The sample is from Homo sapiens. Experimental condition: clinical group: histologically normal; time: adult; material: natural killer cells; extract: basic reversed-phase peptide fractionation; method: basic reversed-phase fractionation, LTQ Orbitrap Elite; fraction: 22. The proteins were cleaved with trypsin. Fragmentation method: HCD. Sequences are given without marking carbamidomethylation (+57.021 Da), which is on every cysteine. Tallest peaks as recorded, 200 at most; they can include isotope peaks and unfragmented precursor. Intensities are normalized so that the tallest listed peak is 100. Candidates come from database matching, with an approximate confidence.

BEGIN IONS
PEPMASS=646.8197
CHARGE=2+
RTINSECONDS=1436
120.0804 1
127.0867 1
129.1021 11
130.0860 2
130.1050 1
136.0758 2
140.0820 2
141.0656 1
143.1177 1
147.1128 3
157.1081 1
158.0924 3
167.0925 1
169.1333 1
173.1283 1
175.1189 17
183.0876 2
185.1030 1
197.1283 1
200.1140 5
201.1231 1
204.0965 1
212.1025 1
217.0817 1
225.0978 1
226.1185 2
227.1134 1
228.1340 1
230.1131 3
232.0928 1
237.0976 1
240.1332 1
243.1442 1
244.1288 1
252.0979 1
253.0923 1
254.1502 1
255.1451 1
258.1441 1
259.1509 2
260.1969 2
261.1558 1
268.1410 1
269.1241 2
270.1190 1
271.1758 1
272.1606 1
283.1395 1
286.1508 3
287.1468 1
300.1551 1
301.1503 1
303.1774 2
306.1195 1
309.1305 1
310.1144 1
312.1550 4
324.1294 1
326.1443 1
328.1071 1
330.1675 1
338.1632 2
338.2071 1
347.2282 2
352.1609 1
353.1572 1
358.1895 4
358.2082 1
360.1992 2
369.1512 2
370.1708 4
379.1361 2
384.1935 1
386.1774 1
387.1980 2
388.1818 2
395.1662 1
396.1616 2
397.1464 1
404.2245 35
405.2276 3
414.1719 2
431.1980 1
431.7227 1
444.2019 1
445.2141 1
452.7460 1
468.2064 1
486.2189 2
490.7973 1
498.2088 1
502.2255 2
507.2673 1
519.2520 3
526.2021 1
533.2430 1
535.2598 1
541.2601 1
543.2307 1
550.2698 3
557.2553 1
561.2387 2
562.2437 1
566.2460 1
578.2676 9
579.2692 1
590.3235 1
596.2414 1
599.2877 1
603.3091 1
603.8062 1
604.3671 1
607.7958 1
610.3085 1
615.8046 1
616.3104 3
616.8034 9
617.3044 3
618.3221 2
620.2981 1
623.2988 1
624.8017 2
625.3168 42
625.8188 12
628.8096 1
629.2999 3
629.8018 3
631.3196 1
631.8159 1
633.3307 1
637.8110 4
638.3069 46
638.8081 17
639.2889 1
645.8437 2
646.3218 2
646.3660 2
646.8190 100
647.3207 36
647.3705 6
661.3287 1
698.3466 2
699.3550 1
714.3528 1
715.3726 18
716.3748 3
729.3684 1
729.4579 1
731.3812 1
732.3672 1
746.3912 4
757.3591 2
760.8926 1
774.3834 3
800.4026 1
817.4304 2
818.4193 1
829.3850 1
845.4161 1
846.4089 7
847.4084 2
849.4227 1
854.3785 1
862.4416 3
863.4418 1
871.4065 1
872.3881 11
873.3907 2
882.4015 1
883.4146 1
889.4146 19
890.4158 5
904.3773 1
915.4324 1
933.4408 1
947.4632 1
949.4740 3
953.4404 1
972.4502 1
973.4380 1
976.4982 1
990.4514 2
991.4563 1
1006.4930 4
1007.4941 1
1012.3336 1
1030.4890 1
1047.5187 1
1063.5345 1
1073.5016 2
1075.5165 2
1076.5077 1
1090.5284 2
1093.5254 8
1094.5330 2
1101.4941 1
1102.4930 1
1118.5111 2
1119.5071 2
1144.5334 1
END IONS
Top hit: (+43.01)-RSGSFPVDTQR
Reliability: 99%
Alternative assignments: -
PTMs: carbamylation on the N-terminus; Formula: C53H85N19O19; Theoretical neutral mass: 1291.6269 Da; Intensity explained: 66%; Organism: Homo sapiens; Neutral mass: 1291.625 Da; Residues the ladder does not order: none
Explained peaks:
mz,ion
646.8190,parent²⁺
638.3069,parent-NH3²⁺
647.3207,parent²⁺+i
404.2245,y3
889.4146,b8
715.3726,y6
175.1189,y1
638.8081,parent-NH3²⁺+i
872.3881,b8-NH3
578.2676,b5
1093.5254,y10
890.4158,b8+i
200.1140,b1
312.1550,PVD internal
637.8110,parent-H2O²⁺
1006.4930,y9
746.3912,a7
358.1895,y6²⁺
774.3834,b7
949.4740,y8
716.3748,y6+i
862.4416,y7
286.1508,y2-NH3
550.2698,a5
158.0924,y1-NH3
519.2520,y4
405.2276,y3+i
230.1131,TQ internal
1118.5111,b10
698.3466,y6-NH3
873.3907,b8-NH3+i
387.1980,y3-NH3
1119.5071,b10+i
1094.5330,y10+i
414.1719,b4-NH3
1090.5284,a10
618.3221,y5
259.1509,a2
561.2387,b5-NH3
303.1774,y2
338.1632,b6²⁺
502.2255,y4-NH3
1075.5165,y10-H2O
757.3591,b7-NH3
301.1503,y5-NH3²⁺
157.1081,y1-H2O
212.1025,TQ-H2O internal
197.1283,PV internal
1102.4930,b10-NH3+i
431.1980,b4
1101.4941,b10-NH3
120.0804,imm F
1007.4941,y9+i
973.4380,b9-NH3
169.1333,PV-CO internal
579.2692,b5+i
431.7227,y7²⁺
863.4418,y7+i
232.0928,SGS internal
270.1190,b2-NH3
699.3550,y6-NH3+i
287.1468,b2
541.2601,PVDTQ internal
845.4161,y7-NH3
972.4502,b9-H2O
871.4065,b8-H2O
217.0817,DT internal
445.2141,b8²⁺
562.2437,b5-NH3+i